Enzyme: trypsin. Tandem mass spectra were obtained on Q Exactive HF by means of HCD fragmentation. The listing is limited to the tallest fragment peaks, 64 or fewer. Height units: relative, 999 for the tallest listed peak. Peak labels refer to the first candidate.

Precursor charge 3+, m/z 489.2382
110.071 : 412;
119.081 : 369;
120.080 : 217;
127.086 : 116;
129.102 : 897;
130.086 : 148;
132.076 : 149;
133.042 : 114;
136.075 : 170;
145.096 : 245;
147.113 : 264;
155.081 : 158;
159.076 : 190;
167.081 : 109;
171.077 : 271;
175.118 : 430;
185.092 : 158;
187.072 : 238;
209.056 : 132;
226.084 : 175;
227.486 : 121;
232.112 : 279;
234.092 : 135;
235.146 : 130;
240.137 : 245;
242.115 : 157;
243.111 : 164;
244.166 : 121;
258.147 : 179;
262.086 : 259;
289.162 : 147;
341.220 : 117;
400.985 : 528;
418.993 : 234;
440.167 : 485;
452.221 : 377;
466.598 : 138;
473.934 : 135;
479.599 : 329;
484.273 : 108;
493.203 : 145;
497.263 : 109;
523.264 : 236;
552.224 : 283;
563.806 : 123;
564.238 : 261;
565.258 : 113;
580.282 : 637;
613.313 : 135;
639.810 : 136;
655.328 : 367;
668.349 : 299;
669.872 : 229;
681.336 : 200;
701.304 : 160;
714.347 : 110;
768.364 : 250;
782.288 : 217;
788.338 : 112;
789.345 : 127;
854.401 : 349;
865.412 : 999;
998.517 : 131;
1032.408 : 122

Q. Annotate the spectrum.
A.
136.075 → imm(Y)
175.118 → y1
226.084 → b2-NH3
243.111 → b2
289.162 → y2
452.221 → y3
497.263 → y9++
523.264 → y4
580.282 → y5
681.336 → y6
768.364 → y7
865.412 → y8

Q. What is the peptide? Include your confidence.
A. NQTEKPSTGAYNR (prob. 99%)

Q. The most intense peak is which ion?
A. At m/z 865.412 the ion is y8, which denotes the last 8 residues (PSTGAYNR), charge 1+.

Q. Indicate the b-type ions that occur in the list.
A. b2.

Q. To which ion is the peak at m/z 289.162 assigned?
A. The m/z 289.162 peak is y2, meaning the last 2 residues (NR), charge 1+.